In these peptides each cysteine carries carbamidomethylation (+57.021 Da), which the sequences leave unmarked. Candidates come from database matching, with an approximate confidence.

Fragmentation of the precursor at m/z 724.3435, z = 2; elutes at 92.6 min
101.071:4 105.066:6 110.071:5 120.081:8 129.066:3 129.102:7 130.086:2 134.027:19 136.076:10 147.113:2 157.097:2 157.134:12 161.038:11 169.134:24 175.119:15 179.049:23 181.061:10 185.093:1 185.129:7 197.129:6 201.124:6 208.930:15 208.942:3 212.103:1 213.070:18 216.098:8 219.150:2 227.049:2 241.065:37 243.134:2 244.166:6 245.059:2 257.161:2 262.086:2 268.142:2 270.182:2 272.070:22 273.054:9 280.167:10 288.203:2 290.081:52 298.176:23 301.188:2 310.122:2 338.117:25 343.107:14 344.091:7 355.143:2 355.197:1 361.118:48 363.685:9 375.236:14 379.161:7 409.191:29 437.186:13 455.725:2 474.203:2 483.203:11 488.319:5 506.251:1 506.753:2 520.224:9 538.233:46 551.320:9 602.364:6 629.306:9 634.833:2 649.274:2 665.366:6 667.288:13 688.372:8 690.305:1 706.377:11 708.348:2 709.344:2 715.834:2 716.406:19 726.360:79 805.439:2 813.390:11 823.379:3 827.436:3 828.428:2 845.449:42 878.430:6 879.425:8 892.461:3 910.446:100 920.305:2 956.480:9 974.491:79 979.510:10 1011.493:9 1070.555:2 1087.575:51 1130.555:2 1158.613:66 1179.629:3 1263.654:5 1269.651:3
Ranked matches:
#1 CQ[+0.9840]ALEENNLSLR - 0.90
Mods: deamidation on Q2 | Calculated mass: 1446.6773 Da | Precursor error: -3.3 ppm | Share of listed intensity explained: 38% | Cleavages seen: 10 of 11 | Protein match: Protein POF1B (POF1B, Q8WVV4) | Protein positions: 398-409 | Precursor neutral mass: 1446.672 Da
Ion assignments: y1 at 175.119, a2 at 262.086, b2-H2O at 272.070, b2-NH3 at 273.054, y2 at 288.203, b2 at 290.081, b3-H2O at 343.107, b3-NH3 at 344.091, b3 at 361.118, y3 at 375.236, b4 at 474.203, y4 at 488.319, y5 at 602.364, prec-NH3(2+) at 715.834, y6 at 716.406, y7-H2O at 827.436, y7-NH3 at 828.428, y7 at 845.449, y8-H2O at 956.480, y8 at 974.491, y9-NH3 at 1070.555, y9 at 1087.575, y10 at 1158.613, y11-H2O at 1269.651

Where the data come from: The biological material was derived from Homo sapiens. Recorded for this sample: material: stimulated saliva; extract: LysC and trypsin digest; method: nano-LC C18 reversed phase, Q Exactive HF, top12 DDA HCD. Protein digestion was performed with trypsin. The fragmentation method was HCD.